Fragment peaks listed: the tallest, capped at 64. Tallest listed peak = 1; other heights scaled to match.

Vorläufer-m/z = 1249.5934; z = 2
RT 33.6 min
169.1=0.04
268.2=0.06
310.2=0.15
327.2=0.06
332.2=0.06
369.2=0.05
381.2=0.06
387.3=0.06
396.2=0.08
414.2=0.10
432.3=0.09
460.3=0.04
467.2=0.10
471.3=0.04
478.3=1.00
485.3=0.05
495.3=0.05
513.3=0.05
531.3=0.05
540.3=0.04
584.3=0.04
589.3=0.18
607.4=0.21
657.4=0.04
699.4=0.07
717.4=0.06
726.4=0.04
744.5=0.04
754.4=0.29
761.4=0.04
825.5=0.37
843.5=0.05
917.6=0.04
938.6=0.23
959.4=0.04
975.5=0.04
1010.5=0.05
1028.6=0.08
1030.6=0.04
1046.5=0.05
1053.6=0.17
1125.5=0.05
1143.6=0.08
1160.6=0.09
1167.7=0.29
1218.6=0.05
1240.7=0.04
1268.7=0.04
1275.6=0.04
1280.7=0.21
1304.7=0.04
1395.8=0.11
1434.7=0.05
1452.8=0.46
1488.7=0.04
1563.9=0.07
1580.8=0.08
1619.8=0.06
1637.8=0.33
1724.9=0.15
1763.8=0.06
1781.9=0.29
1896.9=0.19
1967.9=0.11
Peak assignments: 310.2 y2 +YK | 381.2 y3 +A | 478.3 y4 +P | 607.4 y5 +E | 754.4 y6 +F | 825.5 y7 +A | 938.6 y8 +L | 1053.6 y9 +D | 1167.7 y10 +N | 1280.7 y11 +I | 1395.8 y12 +D | 1452.8 y13 +G | 1580.8 y14 +Q | 1637.8 y15 +G | 1724.9 y16 +S | 1781.9 y17 +G | 1896.9 y18 +D | 1967.9 y19 +A | 387.3 b4 | 531.3 b6 +GS | 717.4 b8 +AD | 1046.5 b12 | 1218.6 b14 +GD | 460.3 y4-H2O | 589.3 y5-H2O | 1434.7 y13-H2O | 1563.9 y14-NH3 | 1619.8 y15-H2O | 1763.8 y17-H2O | 975.5 y19-H2O^2 | 169.1 b2-H2O | 268.2 b3-H2O | 369.2 b4-H2O | 513.3 b6-H2O | 584.3 b7-H2O | 699.4 b8-H2O | 843.5 b10-H2O | 1240.7 parent-H2O^2
First choice: VSVTGSADGSGQGDINDLAFEPAYK (0.99)
PTMs: none
Molecular formula: C107H164N28O41
Theoretical neutral mass: 2497.1609 Da
Mass error: +4.5 ppm
Share of listed intensity explained: 80%
Bonds covered: 19 of 24
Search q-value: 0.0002
Neutral mass: 2497.172 Da

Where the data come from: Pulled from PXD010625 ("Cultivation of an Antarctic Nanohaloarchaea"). Recorded for this sample: run type: fraction series; organism: Candidatus Nanohaloarchaeum antarcticus with Halorubrum lacusprofundi (enrichment co-culture); material: cells (whole cell protein extract); extract: SDS-PAGE gel slice, in-gel trypsin digest; fraction: gel slice 52-95 kDa. The protease here was trypsin. Tandem mass spectra were obtained on Orbitrap Fusion Lumos. Fragment m/z values are accurate only to about 0.5.